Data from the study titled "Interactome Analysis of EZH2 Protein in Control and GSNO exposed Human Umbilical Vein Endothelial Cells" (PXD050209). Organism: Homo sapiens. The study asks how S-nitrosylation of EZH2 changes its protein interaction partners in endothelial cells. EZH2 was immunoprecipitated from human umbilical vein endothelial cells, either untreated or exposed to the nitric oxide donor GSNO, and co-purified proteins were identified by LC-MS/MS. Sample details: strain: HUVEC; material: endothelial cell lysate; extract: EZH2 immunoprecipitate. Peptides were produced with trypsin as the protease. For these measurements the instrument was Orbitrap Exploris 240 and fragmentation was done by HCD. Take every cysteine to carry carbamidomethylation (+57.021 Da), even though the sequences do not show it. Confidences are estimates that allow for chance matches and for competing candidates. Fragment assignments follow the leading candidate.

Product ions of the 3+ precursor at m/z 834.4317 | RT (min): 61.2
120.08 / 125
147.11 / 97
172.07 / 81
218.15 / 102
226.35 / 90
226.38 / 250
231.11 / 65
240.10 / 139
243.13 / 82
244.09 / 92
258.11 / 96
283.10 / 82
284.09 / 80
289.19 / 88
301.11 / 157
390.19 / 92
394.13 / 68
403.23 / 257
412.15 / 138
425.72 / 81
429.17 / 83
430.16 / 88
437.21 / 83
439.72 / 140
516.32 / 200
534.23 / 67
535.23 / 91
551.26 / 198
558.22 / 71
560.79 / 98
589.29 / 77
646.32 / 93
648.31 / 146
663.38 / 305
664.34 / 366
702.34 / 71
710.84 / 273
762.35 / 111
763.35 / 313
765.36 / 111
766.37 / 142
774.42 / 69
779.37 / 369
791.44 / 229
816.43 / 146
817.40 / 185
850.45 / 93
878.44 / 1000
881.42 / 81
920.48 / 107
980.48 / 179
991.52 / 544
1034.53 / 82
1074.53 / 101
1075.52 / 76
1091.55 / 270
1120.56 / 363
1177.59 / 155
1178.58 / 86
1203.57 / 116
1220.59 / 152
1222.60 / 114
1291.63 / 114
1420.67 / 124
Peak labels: no ion series assigned
Suggested sequence: unassigned
Precursor neutral mass: 2500.273 Da